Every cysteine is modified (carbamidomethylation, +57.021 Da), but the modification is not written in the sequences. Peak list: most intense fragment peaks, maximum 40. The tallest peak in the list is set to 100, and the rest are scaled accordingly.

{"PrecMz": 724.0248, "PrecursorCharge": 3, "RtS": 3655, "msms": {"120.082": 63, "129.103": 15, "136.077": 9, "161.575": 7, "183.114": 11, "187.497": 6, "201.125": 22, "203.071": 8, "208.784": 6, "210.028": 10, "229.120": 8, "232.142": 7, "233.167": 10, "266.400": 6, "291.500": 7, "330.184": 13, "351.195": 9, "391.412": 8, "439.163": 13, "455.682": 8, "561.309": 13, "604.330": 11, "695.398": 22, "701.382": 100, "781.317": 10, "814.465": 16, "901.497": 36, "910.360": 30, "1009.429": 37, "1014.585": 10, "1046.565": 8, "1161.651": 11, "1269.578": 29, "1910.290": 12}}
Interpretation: GEHDINDEVFLSLPCVLGR (99%)
Chemical formula: C94H148N26O31S
Calculated monoisotopic mass: 2169.0525 Da
Precursor mass error: +0.1 ppm
Explained intensity: 73%
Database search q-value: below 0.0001
Residues the ladder does not order: G1-D4, I5-D7, C15-L17, G18-R19
Identified fragments: 701.382 is y6, 120.082 is immonium F, 1009.429 is b9, 901.497 is y8, 910.360 is b8, 1269.578 is b11, 201.125 is LS internal, 814.465 is y7, 439.163 is b4, 1161.651 is y10, 604.330 is y5, 183.114 is LS-H2O internal, 1014.585 is y9, 781.317 is b7, 351.195 is y6++, 455.682 is b8++, 229.120 is DI internal, 232.142 is y2

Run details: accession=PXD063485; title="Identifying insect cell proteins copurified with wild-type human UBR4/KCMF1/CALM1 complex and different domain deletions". Sampled organism(s): Trichoplusia ni. Experimental condition: strain: High Five cells; material: purified recombinant human UBR4/KCMF1/CALM1 complex with copurified insect proteins; extract: HisTrap affinity and size-exclusion purification. The digesting enzyme was trypsin. Instrument = Orbitrap Exploris 480; fragmentation = HCD.